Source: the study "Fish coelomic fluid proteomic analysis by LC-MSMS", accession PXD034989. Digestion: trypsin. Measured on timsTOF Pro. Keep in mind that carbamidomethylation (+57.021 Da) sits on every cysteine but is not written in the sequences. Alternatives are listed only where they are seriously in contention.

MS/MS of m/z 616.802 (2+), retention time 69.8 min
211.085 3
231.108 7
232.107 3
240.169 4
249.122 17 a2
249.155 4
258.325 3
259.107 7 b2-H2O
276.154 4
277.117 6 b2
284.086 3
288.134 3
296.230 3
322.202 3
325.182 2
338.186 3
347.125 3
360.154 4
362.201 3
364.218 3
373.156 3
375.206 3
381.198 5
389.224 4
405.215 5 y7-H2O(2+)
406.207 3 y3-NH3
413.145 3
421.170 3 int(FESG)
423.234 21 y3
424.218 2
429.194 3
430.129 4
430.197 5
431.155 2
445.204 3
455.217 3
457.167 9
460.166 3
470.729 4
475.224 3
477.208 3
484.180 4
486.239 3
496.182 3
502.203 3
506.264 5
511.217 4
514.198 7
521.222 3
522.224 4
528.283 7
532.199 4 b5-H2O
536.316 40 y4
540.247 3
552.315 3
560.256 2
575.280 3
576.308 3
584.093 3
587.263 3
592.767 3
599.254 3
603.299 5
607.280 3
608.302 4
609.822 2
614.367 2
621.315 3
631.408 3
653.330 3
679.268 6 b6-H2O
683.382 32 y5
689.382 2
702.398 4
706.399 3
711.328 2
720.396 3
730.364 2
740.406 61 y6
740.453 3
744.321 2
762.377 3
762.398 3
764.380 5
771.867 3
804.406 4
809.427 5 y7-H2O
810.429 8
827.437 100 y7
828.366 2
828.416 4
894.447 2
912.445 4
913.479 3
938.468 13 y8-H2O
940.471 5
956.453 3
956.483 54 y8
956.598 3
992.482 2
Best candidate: EFESGFITFR - very high
Modifications: none | Calculated monoisotopic mass: 1231.5873 Da | Bond coverage: 6 of 9 | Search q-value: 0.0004 | Neutral mass: 1231.589 Da